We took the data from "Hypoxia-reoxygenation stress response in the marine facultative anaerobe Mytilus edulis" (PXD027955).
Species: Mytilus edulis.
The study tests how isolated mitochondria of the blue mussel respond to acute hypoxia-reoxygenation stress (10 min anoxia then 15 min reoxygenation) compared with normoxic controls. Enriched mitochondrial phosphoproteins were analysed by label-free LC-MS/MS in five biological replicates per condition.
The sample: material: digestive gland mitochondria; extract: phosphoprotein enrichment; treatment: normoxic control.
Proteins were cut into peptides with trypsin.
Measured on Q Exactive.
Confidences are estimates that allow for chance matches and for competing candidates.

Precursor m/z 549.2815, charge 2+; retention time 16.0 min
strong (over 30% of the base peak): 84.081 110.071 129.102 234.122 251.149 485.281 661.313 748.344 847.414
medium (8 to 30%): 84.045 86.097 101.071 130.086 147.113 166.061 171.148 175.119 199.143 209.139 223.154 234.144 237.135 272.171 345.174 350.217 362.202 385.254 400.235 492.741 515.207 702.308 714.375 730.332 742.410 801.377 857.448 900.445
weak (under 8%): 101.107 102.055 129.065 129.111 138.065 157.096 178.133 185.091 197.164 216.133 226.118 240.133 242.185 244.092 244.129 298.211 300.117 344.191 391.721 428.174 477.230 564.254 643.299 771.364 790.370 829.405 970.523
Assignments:
  147.113 y1 +K
  234.144 y2 +S
  362.202 y3 +Q
  477.230 y4 +D
  661.313 y6 +PS
  748.344 y7 +S
  847.414 y8 +V
  492.741 y9++ +H
  251.149 b2 +LH
  350.217 b3 +V
  129.102 y1-H2O
  130.086 y1-NH3
  216.133 y2-H2O
  344.191 y3-H2O
  345.174 y3-NH3
  643.299 y6-H2O
  730.332 y7-H2O
  829.405 y8-H2O
  223.154 a2
  157.096 int SP-CO
  185.091 int SP
  209.139 int HV-CO
  237.135 int HV
  244.092 int DQ
  300.117 int PSD
  428.174 int PSDQ
  515.207 int PSDQS
  84.045 Imm-Q-NH3
  84.081 Imm-K-NH3
  86.097 Imm-L/I
  101.071 Imm-Q
  101.107 Imm-K
  110.071 Imm-H
Peptide candidates: {"LHVSPSDQSK": "99%"}
Explained intensity: 68%; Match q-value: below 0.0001; Protein: STX7 (MEDL_2461, A0A8S3PSF1); Taxon: Mytilus edulis; Neutral mass: 1096.548 Da; Stretches of unproven order: P5-S6